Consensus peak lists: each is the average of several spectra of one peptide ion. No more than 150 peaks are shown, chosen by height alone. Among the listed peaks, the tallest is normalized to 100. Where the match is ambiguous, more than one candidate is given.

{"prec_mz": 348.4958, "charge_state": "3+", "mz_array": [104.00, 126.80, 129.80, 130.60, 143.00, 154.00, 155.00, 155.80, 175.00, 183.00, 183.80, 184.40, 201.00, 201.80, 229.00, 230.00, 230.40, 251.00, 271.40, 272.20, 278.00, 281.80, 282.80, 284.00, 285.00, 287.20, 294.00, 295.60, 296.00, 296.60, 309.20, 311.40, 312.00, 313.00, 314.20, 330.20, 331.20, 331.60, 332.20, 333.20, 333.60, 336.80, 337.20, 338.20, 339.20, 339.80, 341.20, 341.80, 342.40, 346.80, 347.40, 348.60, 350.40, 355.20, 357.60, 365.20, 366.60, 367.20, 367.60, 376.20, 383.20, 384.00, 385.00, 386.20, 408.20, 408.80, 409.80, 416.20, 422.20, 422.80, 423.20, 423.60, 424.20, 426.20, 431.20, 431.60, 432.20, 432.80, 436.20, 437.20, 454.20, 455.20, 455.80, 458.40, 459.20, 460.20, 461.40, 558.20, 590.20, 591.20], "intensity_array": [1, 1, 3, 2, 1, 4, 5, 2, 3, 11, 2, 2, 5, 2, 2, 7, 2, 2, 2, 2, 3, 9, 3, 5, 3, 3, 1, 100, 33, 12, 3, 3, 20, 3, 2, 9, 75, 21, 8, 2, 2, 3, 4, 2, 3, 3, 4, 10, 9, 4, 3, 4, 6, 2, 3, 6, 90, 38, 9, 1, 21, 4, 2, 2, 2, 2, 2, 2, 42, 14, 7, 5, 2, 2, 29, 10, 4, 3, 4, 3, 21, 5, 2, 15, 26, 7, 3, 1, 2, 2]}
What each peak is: y1 +R = 175.00 | y3 +FH = 459.20 | y4 +M = 590.20 | y4^2 = 295.60 | y5^2 +A = 331.20 | y7^2 +EA = 431.20 | b2 +E[Glu->pyro-Glu]A = 183.00 | b4 +EA = 383.20 | b5 +A = 454.20 | b3 or y2 = 312.00 | y6^2 or b7^2 = 366.60 | precursor-18^3 = 342.40 | b5 isotope = 455.20 | y3 isotope = 460.20
Possible sequences:
#1 E[Glu->pyro-Glu]AEAAMFHR (0.99)
Share of listed intensity explained: 51%
Cleavages seen: 5 of 8

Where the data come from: organism=Danio rerio. The data were collected using CID fragmentation. Fragment masses are of low resolution, good to about 0.5 m/z.